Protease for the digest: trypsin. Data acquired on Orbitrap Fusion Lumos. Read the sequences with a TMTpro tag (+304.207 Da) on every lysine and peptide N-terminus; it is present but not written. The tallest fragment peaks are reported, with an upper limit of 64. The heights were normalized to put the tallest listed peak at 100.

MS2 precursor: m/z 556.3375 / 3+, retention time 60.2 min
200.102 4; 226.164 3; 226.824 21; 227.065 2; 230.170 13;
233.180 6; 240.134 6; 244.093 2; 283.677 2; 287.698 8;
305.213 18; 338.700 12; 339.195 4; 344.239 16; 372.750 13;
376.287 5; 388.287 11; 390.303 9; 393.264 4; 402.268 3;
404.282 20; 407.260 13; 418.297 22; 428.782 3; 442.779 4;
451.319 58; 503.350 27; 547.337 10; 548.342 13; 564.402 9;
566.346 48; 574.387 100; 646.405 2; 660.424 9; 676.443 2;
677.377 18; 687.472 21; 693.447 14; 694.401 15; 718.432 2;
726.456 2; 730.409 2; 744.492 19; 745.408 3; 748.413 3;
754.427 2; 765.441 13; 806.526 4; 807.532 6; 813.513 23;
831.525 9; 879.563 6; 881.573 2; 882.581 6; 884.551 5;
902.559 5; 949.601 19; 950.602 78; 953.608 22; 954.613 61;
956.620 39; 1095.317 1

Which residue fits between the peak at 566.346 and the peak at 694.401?
With a residue mass of 128.059, glutamine (Q) matches the gap of 128.055.

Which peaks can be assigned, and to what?
200.102 is int(AQ) | 226.164 is y1++ | 244.093 is int(QD) | 283.677 is y2++ | 305.213 is intact tag | 338.700 is y3-H2O++ | 339.195 is y3-NH3++ | 376.287 is a1 | 404.282 is b1 | 451.319 is y1 | 503.350 is b2 | 566.346 is y2 | 574.387 is b3 | 677.377 is y3-NH3 | 687.472 is b4 | 694.401 is y3 | 744.492 is b5 | 748.413 is y4-NH3 | 765.441 is y4 | 813.513 is b6-H2O | 831.525 is b6 | 884.551 is b7-H2O | 902.559 is b7

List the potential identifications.
VVALGSAAQDK [firm, 99%]

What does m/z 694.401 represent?
m/z 694.401 is assigned as y3, that is, the last 3 residues (QDK), charge 1+.

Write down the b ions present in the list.
b1, b2, b3, b4, b5, b6 and b7.

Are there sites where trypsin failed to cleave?
Count: 0.